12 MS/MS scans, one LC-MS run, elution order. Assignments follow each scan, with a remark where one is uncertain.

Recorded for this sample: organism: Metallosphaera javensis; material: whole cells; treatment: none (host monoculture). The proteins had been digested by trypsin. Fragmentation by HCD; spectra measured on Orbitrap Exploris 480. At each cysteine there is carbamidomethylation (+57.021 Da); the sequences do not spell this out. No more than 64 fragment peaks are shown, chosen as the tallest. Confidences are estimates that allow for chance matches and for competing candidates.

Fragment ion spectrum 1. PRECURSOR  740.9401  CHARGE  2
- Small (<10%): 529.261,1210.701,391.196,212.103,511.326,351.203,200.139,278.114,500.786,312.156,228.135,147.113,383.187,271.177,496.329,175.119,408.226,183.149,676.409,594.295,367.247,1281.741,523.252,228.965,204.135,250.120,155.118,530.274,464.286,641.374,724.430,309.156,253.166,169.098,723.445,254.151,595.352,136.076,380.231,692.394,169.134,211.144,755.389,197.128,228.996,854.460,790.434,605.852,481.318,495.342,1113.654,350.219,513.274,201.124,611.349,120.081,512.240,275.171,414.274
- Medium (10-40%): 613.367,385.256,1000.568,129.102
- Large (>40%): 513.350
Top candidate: AKAPLPLDVSDKVK (0.90)
Molecular formula: C67H117N17O20; Calculated monoisotopic mass: 1479.8661 Da; Intensity explained: 22%; Precursor neutral mass: 1479.866 Da; Residues the ladder does not order: A1-K2, P6-L7, D8-V13
Assigned peaks:
129.102,y1-H2O
147.113,y1
200.139,b2
253.166,b3-H2O
254.151,b3-NH3
271.177,b3
350.219,b4-H2O
351.203,b4-NH3
464.286,b5-NH3
481.318,b5
500.786,y9++
605.852,y11++
641.374,y12++
790.434,y7
1000.568,y9
1113.654,y10
1210.701,y11
1281.741,y12

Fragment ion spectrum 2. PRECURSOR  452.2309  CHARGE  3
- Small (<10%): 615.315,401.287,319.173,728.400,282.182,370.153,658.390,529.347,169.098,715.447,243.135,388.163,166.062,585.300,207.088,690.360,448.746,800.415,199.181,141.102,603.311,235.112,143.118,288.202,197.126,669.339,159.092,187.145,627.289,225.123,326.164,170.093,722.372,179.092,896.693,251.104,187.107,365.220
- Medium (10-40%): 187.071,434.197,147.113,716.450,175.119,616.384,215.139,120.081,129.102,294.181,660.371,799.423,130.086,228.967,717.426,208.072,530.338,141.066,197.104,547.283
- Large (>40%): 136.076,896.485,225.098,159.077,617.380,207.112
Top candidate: AYSHPALYSAFK (0.99)
Molecular formula: C65H91N15O17; Calculated monoisotopic mass: 1353.6717 Da; Intensity explained: 42%; Precursor neutral mass: 1353.671 Da; Residues the ladder does not order: A1-Y2, S3-H4, Y8-S9
Assigned peaks:
120.081,immonium F
129.102,y1-H2O
130.086,y1-NH3
136.076,immonium Y
147.113,y1
207.112,a2
235.112,b2
282.182,internal PAL
294.181,y2
365.220,y3
370.153,internal YSH-H2O
388.163,internal YSH
448.746,y8++
603.311,internal PALYSA
615.315,y5
627.289,b6
722.372,b7-H2O
728.400,y6
799.423,y7
896.485,y8

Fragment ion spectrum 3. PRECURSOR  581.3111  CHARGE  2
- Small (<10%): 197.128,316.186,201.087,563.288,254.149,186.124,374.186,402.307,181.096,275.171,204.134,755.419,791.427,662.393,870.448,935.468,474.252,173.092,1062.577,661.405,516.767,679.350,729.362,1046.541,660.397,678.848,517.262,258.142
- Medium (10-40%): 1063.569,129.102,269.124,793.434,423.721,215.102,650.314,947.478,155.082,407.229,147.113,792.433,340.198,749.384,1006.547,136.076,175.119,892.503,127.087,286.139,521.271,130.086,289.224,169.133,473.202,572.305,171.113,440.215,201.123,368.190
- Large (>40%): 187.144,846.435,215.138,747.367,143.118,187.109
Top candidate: TLTPVENPYK (0.99)
Molecular formula: C53H84N12O17; Calculated monoisotopic mass: 1160.6077 Da; Intensity explained: 41%; Precursor neutral mass: 1160.608 Da; Residues the ladder does not order: T1-L2, P8-Y9
Assigned peaks:
129.102,y1-H2O
130.086,y1-NH3
136.076,immonium Y
147.113,y1
187.144,a2
197.128,b2-H2O
215.138,b2
316.186,b3
407.229,y3
423.721,y7++
440.215,internal PVEN
521.271,y4
572.305,parent-H2O++
650.314,y5
749.384,y6
846.435,y7
947.478,y8

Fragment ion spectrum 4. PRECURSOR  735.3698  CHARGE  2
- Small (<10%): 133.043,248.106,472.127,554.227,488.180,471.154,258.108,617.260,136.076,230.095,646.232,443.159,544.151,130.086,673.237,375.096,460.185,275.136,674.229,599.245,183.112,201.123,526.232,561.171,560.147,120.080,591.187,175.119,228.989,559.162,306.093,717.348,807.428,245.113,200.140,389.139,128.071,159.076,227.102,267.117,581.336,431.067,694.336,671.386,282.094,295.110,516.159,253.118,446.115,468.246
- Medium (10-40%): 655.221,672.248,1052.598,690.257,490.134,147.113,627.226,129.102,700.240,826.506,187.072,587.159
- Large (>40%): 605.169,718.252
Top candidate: GEACPEPQIEIVK (0.90)
Molecular formula: C63H104N16O22S; Calculated monoisotopic mass: 1468.7232 Da; Intensity explained: 17%; Precursor neutral mass: 1468.725 Da; Residues the ladder does not order: G1-E2, P5-E6, P7-V12
Assigned peaks:
129.102,y1-H2O
130.086,y1-NH3
133.043,immonium C(cam)
147.113,y1
159.076,a2
187.072,b2
258.108,b3
826.506,y7
1052.598,y9

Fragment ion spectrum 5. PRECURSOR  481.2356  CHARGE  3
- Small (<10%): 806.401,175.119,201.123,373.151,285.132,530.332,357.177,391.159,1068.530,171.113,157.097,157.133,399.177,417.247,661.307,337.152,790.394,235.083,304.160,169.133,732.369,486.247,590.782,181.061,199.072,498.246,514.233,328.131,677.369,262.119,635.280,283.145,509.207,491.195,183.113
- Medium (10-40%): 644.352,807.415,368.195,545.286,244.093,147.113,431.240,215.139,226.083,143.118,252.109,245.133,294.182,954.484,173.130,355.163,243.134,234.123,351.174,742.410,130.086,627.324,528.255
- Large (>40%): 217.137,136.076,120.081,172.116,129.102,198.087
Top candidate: MIENFYVNHFK (0.99)
Molecular formula: C68H96N16O17S; Calculated monoisotopic mass: 1440.6860 Da; Intensity explained: 65%; Precursor neutral mass: 1440.685 Da; Residues the ladder does not order: M1-I2
Assigned peaks:
120.081,immonium F
129.102,y1-H2O
130.086,y1-NH3
136.076,immonium Y
147.113,y1
215.139,internal IE-CO
217.137,a2
226.083,internal EN-H2O
234.123,internal NF-CO
243.134,internal IE
244.093,internal EN
245.133,b2
252.109,internal NH
262.119,internal NF
294.182,y2
357.177,internal IEN
373.151,internal ENF-H2O
391.159,internal ENF
399.177,internal NHF
431.240,y3
498.246,internal VNHF
528.255,y4-NH3
545.286,y4
627.324,y5-NH3
644.352,y5
790.394,y6-NH3
807.415,y6
954.484,y7
1068.530,y8

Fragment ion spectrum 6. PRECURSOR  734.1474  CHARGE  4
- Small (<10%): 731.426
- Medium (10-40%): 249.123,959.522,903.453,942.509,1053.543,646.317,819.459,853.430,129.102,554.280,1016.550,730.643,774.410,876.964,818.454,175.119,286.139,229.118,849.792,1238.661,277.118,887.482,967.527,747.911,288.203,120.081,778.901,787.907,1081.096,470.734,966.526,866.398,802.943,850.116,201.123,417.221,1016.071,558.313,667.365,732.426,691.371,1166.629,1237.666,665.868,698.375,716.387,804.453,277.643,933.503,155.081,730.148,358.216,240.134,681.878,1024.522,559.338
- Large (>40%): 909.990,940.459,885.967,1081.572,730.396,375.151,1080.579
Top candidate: LGNRPLLSEEREPLVDVIEKNDEIR (0.90)
Molecular formula: C126H213N37O43; Calculated monoisotopic mass: 2932.5618 Da; Intensity explained: 25%; Precursor neutral mass: 2932.560 Da; Residues the ladder does not order: L1-L14, V15-D16, N21-E23
Assigned peaks:
175.119,y1
288.203,y2
558.313,y9++
646.317,y5
774.410,y6
802.943,b14++
903.453,y7
909.990,b16++
959.522,b17++
1016.071,b18++
1080.579,b19++
1238.661,y21-NH3++

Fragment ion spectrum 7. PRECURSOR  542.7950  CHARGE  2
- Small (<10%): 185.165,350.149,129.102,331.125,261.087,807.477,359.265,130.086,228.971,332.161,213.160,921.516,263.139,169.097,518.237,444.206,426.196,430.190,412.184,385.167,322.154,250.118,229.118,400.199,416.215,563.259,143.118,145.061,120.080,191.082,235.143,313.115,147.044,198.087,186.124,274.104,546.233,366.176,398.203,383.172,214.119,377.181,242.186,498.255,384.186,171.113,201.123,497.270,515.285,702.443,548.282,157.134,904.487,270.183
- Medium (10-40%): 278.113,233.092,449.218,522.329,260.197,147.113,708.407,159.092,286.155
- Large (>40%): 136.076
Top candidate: YNVWYVLK (0.99)
Molecular formula: C55H77N11O12; Calculated monoisotopic mass: 1083.5753 Da; Intensity explained: 70%; Precursor neutral mass: 1083.575 Da; Residues the ladder does not order: none
Assigned peaks:
129.102,y1-H2O
130.086,y1-NH3
136.076,immonium Y
147.113,y1
159.092,immonium W
185.165,internal VL-CO
186.124,internal NV-CO
213.160,internal VL
214.119,internal NV
235.143,internal YV-CO
242.186,y2-H2O
250.118,a2
260.197,y2
261.087,b2-NH3
263.139,internal YV
278.113,b2
286.155,internal VW
322.154,internal WY-CO
350.149,internal WY
359.265,y3
377.181,b3
400.199,internal NVW
449.218,internal VWY
522.329,y4
546.233,b4-NH3
563.259,b4
708.407,y5
807.477,y6
904.487,y7-NH3
921.516,y7

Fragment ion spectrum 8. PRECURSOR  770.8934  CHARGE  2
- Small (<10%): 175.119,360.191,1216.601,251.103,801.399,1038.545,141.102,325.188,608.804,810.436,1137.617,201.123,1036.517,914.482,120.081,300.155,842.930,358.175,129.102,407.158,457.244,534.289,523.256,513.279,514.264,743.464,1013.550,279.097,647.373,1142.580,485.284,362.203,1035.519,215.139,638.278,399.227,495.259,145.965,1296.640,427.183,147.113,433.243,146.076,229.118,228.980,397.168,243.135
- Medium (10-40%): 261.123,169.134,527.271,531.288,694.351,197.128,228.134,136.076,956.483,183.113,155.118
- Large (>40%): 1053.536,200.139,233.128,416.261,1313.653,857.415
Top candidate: NIPYPVYYDGLAR (0.99)
Molecular formula: C73H105N17O20; Calculated monoisotopic mass: 1539.7722 Da; Intensity explained: 84%; Precursor neutral mass: 1539.772 Da; Residues the ladder does not order: N1-I2, G10-A12
Assigned peaks:
136.076,immonium Y
169.134,internal PV-CO
175.119,y1
197.128,internal PV
200.139,a2
228.134,b2
233.128,internal PY-CO
251.103,internal YD-CO
261.123,internal PY
279.097,internal YD
325.188,b3
358.175,internal PYP
360.191,internal YPV
416.261,y4
457.244,internal PYPV
513.279,y5-H2O
514.264,y5-NH3
523.256,internal YPVY
527.271,y9++
531.288,y5
608.804,y10++
638.278,internal PVYYD
694.351,y6
857.415,y7
956.483,y8
1035.519,y9-H2O
1036.517,y9-NH3
1053.536,y9
1216.601,y10
1313.653,y11

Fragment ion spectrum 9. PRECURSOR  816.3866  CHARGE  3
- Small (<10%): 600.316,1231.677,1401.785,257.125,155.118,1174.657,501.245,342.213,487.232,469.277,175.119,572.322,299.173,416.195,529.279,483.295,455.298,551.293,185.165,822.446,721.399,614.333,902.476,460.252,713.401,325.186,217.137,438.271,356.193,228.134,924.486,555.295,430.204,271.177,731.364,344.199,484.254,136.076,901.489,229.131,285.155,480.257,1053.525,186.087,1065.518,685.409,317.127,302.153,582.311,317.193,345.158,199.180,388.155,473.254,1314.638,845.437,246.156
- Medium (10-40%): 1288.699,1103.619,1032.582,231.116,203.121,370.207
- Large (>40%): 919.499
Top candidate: IVGGNGAGTGSMMNFEGDIHDVLR (0.60)
Precursor neutral mass: 2446.138 Da
Assigned peaks:
175.119,y1
185.165,a2
271.177,y2-NH3
480.257,b6-H2O
551.293,b7-H2O
924.486,y8
1053.525,y9
1314.638,y11

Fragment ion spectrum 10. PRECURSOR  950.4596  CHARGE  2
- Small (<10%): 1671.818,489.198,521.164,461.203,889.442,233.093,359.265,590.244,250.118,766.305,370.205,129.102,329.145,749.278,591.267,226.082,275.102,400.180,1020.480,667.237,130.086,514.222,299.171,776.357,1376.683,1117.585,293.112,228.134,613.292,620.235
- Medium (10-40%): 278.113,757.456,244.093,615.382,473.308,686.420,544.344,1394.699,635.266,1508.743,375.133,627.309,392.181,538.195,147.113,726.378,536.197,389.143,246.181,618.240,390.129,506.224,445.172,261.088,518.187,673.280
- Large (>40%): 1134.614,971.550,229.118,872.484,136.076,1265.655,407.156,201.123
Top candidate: VEYNEMYVDAAAANLVK (0.99)
Molecular formula: C84H130N20O28S; Calculated monoisotopic mass: 1898.9084 Da; Intensity explained: 87%; Precursor neutral mass: 1898.905 Da; Residues the ladder does not order: V1-E2
Assigned peaks:
129.102,y1-H2O
130.086,y1-NH3
136.076,immonium Y
147.113,y1
201.123,a2
226.082,internal NE-H2O
228.134,internal NL
229.118,b2
244.093,internal NE
246.181,y2
250.118,internal YN-CO
261.088,internal EM
275.102,internal EY-H2O
278.113,internal YN
293.112,internal EY
299.171,internal ANL
329.145,internal DAAA
359.265,y3
370.205,internal AANL
375.133,internal NEM
389.143,internal EYN-H2O
392.181,b3
407.156,internal EYN
473.308,y4
489.198,b4-NH3
506.224,b4
536.197,internal EYNE
538.195,internal YNEM
544.344,y5
615.382,y6
618.240,b5-NH3
635.266,b5
686.420,y7
749.278,b6-NH3
757.456,y8
766.305,b6
872.484,y9
971.550,y10
1117.585,y11-NH3
1134.614,y11
1265.655,y12
1376.683,y13-H2O
1394.699,y13
1508.743,y14
1671.818,y15

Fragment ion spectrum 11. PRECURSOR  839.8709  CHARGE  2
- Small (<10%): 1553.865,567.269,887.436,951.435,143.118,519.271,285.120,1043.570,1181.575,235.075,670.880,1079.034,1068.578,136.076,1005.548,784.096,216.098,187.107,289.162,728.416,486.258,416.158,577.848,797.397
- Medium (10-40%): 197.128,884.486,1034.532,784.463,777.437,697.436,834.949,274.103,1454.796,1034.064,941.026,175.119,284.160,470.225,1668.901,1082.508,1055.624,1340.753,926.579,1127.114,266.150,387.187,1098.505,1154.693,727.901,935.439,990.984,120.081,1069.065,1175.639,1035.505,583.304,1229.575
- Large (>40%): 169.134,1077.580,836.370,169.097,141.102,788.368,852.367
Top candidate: M(+15.99)SNTFFVPGDMNFR (0.90)
Molecular formula: C74H107N19O22S2; Calculated monoisotopic mass: 1677.7279 Da; Intensity explained: 12%; Precursor neutral mass: 1677.727 Da; Residues the ladder does not order: M1-S2, N3-T4, P8-D10, M11-F13
Assigned peaks:
120.081,immonium F
175.119,y1
235.075,b2
285.120,b3-CH4SO
567.269,y4
836.370,y7
935.439,y8
1082.508,y9
1229.575,y10

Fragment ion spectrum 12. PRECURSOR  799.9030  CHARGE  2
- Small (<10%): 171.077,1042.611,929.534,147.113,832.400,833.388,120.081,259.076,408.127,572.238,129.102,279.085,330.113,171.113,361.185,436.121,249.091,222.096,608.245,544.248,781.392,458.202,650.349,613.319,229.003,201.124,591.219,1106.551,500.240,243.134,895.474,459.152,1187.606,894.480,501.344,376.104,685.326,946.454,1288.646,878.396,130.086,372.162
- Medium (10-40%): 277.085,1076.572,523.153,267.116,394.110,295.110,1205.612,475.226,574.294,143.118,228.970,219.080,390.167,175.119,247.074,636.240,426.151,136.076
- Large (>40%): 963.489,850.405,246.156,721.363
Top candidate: MYMMLDEALAIVAK (0.90)
Molecular formula: C71H119N15O20S3; Calculated monoisotopic mass: 1597.7918 Da; Intensity explained: 14%; Precursor neutral mass: 1597.791 Da; Residues the ladder does not order: M1-Y2, D6-L9, A10-A13
Assigned peaks:
129.102,y1-H2O
130.086,y1-NH3
136.076,immonium Y
147.113,y1
201.124,y2-NH3
267.116,a2
295.110,b2
426.151,b3
501.344,y5
929.534,y9
1042.611,y10